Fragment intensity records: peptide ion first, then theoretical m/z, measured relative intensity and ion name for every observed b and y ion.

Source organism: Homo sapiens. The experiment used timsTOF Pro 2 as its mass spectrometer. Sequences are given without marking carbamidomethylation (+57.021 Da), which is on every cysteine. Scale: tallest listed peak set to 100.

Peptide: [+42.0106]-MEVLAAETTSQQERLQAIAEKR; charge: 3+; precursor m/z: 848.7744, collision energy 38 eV
(303.101 45.6%) (b2)
(402.169 82.5%) (b3)
(432.257 15.7%) (y3)
(503.294 26.7%) (y4)
(515.253 75.1%) (b4)
(586.291 53.5%) (b5)
(607.354 30.4%) (y10++)
(616.378 22.1%) (y5)
(657.328 45.6%) (b6)
(671.383 25.8%) (y11++)
(687.415 18.9%) (y6)
(735.413 23.0%) (y12++)
(778.929 33.6%) (y13++)
(786.370 5.1%) (b7)
(808.883 44.2%) (b14++)
(815.473 21.2%) (y7)
(829.453 49.8%) (y14++)
(879.977 45.2%) (y15++)
(887.418 39.6%) (b8)
(944.498 81.5%) (y16++)
(980.016 74.2%) (y17++)
(1015.535 100.0%) (y18++)
(1072.077 74.7%) (y19++)
(1121.611 39.2%) (y20++)
(1186.132 23.5%) (y21++)

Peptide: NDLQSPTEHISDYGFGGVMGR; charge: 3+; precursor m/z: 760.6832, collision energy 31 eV
(230.077 32.7%) (b2)
(343.161 80.5%) (b3)
(362.184 53.5%) (y7++)
(363.181 52.8%) (y3)
(462.249 22.6%) (y4)
(471.220 42.1%) (b4)
(472.226 6.3%) (y9++)
(511.731 35.2%) (b9++)
(519.271 52.2%) (y5)
(558.252 51.6%) (b5)
(576.292 40.3%) (y6)
(611.789 40.9%) (b11++)
(669.302 61.0%) (b12++)
(698.327 43.4%) (y13++)
(723.361 15.7%) (y7)
(750.834 42.1%) (b13++)
(756.352 51.6%) (b7)
(762.849 55.3%) (y14++)
(779.344 31.4%) (b14++)
(780.382 59.8%) (y8)
(813.372 27.1%) (y15++)
(852.879 49.0%) (b15++)
(861.899 100.0%) (y16++)
(881.389 44.0%) (b16++)
(905.415 96.2%) (y17++)
(909.900 32.7%) (b17++)
(943.445 20.1%) (y9)
(969.444 77.3%) (y18++)
(1022.454 8.8%) (b9)
(1024.955 27.1%) (b19++)
(1025.986 39.6%) (y19++)
(1053.465 36.5%) (b20++)
(1058.472 15.7%) (y10)
(1083.500 20.1%) (y20++)
(1135.538 40.3%) (b10)
(1145.504 23.9%) (y11)
(1258.589 13.2%) (y12)
(1337.597 6.9%) (b12)
(1395.647 37.7%) (y13)

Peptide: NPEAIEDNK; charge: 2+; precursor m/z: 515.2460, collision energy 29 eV
(376.183 74.8%) (y3)
(412.183 85.4%) (b4)
(505.225 58.3%) (y4)
(618.309 100.0%) (y5)
(654.309 52.4%) (b6)
(689.346 48.5%) (y6)
(818.389 43.7%) (y7)
(915.442 54.3%) (y8)

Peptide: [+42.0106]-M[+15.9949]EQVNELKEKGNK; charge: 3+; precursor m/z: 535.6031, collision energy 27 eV
(318.177 8.6%) (y3)
(408.751 15.3%) (y7++)
(446.272 18.8%) (y4)
(447.154 5.3%) (b3)
(473.272 5.1%) (y8++)
(530.293 5.3%) (y9++)
(546.223 11.3%) (b4)
(575.315 8.6%) (y5)
(579.828 19.7%) (y10++)
(643.857 27.5%) (y11++)
(703.410 9.3%) (y6)
(708.378 100.0%) (y12++)
(789.308 6.2%) (b6)
(816.494 15.5%) (y7)
(1059.579 8.6%) (y9)
(1158.648 5.6%) (y10)

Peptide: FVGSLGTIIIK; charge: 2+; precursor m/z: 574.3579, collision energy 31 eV
(247.144 27.2%) (b2)
(391.198 22.6%) (b4)
(486.365 11.1%) (y4)
(504.282 15.7%) (b5)
(644.434 51.9%) (y6)
(757.518 25.1%) (y7)
(775.435 11.1%) (b8)
(844.550 36.2%) (y8)
(901.572 100.0%) (y9)
(1000.640 23.4%) (y10)

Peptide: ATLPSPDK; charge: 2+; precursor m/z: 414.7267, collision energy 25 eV
(262.140 8.9%) (y2)
(359.193 23.8%) (y3)
(446.225 10.7%) (y4)
(543.277 100.0%) (y5)
(656.361 17.0%) (y6)
(682.341 4.8%) (b7)
(757.409 7.6%) (y7)

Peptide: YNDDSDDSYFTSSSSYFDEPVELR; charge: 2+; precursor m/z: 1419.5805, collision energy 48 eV
(508.167 39.4%) (b4)
(595.199 66.7%) (b5)
(613.367 65.1%) (y5)
(742.409 100.0%) (y6)
(825.253 51.5%) (b7)
(857.436 87.9%) (y7)
(912.285 65.1%) (b8)
(1004.505 15.1%) (y8)
(1075.349 34.8%) (b9)
(1222.417 51.5%) (b10)
(1323.465 78.8%) (b11)
(1497.529 34.8%) (b13)

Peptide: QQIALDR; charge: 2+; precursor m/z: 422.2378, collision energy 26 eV
(257.124 7.1%) (b2)
(290.146 11.7%) (y2)
(370.208 6.4%) (b3)
(403.230 41.4%) (y3)
(474.267 100.0%) (y4)
(554.330 5.6%) (b5)
(587.351 75.1%) (y5)
(669.357 3.7%) (b6)
(715.410 7.6%) (y6)

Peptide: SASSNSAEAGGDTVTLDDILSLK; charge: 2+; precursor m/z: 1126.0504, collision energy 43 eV
(347.229 100.0%) (y3)
(605.253 87.3%) (b7)
(805.332 90.5%) (b9)
(1017.583 71.4%) (y9)
(1135.450 73.0%) (b13)
(1234.518 76.2%) (b14)
(1646.848 15.9%) (y16)

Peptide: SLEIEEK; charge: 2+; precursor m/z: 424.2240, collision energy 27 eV
(276.155 6.0%) (y2)
(330.166 8.4%) (b3)
(405.198 23.3%) (y3)
(443.250 7.4%) (b4)
(518.282 46.7%) (y4)
(647.325 100.0%) (y5)
(760.409 7.8%) (y6)

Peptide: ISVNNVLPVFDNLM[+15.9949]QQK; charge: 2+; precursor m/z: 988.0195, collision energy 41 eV
(300.192 5.5%) (b3)
(403.230 27.7%) (y3)
(414.235 19.5%) (b4)
(528.278 27.5%) (b5)
(550.265 6.0%) (y4)
(627.346 80.0%) (b6)
(663.349 18.8%) (y5)
(740.430 82.3%) (b7)
(777.392 5.8%) (y6)
(837.483 10.2%) (b8)
(892.419 6.9%) (y7)
(936.551 6.4%) (b9)
(1039.488 8.2%) (y8)
(1083.620 7.5%) (b10)
(1138.556 5.1%) (y9)
(1198.647 9.5%) (b11)
(1235.609 100.0%) (y10)
(1312.690 9.1%) (b12)
(1348.693 12.6%) (y11)
(1425.774 3.1%) (b13)
(1447.761 6.2%) (y12)
(1561.804 17.7%) (y13)
(1572.809 13.3%) (b14)